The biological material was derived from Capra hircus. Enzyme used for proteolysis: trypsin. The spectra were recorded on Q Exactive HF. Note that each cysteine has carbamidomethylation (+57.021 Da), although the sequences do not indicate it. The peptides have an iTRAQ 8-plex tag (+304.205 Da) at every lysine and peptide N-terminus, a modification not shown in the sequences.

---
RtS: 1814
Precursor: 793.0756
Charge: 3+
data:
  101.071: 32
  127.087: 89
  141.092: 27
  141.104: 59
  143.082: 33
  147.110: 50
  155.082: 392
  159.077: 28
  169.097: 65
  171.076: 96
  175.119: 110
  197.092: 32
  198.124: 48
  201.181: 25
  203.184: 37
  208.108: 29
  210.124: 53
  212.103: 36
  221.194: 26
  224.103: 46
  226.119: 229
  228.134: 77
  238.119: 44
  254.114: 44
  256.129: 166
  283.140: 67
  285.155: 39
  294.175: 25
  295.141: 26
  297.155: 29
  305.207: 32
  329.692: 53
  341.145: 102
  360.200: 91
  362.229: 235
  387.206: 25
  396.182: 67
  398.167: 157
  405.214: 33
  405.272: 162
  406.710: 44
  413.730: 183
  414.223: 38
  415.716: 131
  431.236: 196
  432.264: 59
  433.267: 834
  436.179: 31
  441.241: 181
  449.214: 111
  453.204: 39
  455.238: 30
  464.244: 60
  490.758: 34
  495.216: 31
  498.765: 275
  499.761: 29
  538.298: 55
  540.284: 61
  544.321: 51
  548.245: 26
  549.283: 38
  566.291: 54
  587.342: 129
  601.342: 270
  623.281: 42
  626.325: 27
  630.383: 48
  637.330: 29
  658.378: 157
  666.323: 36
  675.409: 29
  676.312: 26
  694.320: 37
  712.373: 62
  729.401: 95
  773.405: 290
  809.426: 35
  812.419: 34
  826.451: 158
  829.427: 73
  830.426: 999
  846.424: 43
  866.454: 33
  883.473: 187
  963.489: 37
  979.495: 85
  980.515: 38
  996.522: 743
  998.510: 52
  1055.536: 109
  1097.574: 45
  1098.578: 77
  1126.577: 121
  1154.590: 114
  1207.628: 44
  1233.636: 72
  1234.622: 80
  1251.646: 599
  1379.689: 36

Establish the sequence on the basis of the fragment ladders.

The precursor's neutral mass is 2376.205 Da, given m/z 793.0756 and charge 3+.

The y series goes from the C-terminus, and its starting value is water plus a proton (19.018):
y1 175.119: +156.101 = R
y3 360.200: +185.081 = maybe A + N, or G + Q; order not shown
y4 431.236: +71.036 = A
y5 544.321: +113.085 = L/I
y6 601.342: +57.021 = G
y7 729.401: +128.059 = Q
y8 826.451: +97.050 = P
y9 883.473: +57.022 = G
y10 996.522: +113.049 = P(+15.99)
y11 1097.574: +101.052 = T
y12 1154.590: +57.016 = G
y13 1251.646: +97.056 = P
y? 1379.689: +128.043 = maybe Q, or A + G; order not shown
MH+ - last y ion: 997.52 = a stretch of undetermined residues

With a proton (1.007) as the starting point, the b ladder from the N-terminus reads:
b1 362.229: +361.222 = G with the terminal +304.21
b2 433.267: +71.038 = A
b4 587.342: +154.075 = maybe G + P; order not shown
b5 658.378: +71.036 = A
b6 773.405: +115.027 = D
b7 830.426: +57.021 = G
b9 998.510: +168.084 = maybe A + P; order not shown
b10 1055.536: +57.026 = G
b11 1126.577: +71.041 = A

Result: GA[154.075]ADG[168.084]GAPGTP(ox)GPQGLA[185.081]R, incomplete where a mass is shown. L = Leu or Ile.

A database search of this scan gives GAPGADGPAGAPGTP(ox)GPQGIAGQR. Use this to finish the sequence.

The gap of 154.075 is PG, calculated 154.074.
The gap of 168.084 is PA, calculated 168.090.
The gap of 185.081 is GQ, calculated 185.080.
Peptide mass: 2376.209 Da (calculated).

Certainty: 90%
What each peak is:
175.119,y1
360.200,y3
431.236,y4
544.321,y5
601.342,y6
729.401,y7
826.451,y8
413.730,y8++
883.473,y9
996.522,y10
498.765,y10++
1097.574,y11
549.283,y11++
1154.590,y12
1251.646,y13
626.325,y13++
1379.689,y15
362.229,b1
433.267,b2
587.342,b4
658.378,b5
773.405,b6
830.426,b7
998.510,b9
1055.536,b10
1126.577,b11
712.373,y7-NH3
809.426,y8-NH3
405.214,y8-NH3++
866.454,y9-NH3
979.495,y10-NH3
540.284,y11-H2O++
1233.636,y13-H2O
1234.622,y13-NH3
812.419,b7-H2O
980.515,b9-H2O
405.272,a2
630.383,a5
1098.578,a11
127.087,internal-PG-CO
143.082,internal-P(ox)G-CO
155.082,internal-PG
159.077,internal-GT
169.097,internal-AP
171.076,internal-P(ox)G
198.124,internal-PQ-CO
226.119,internal-PQ
238.119,internal-PGT-H2O
256.129,internal-PGT
283.140,internal-GPQ
297.155,internal-APGA
341.145,internal-PGAD
398.167,internal-PGADG
495.216,internal-PGADGP
566.291,internal-P(ox)GPQGI
101.071,immonium Q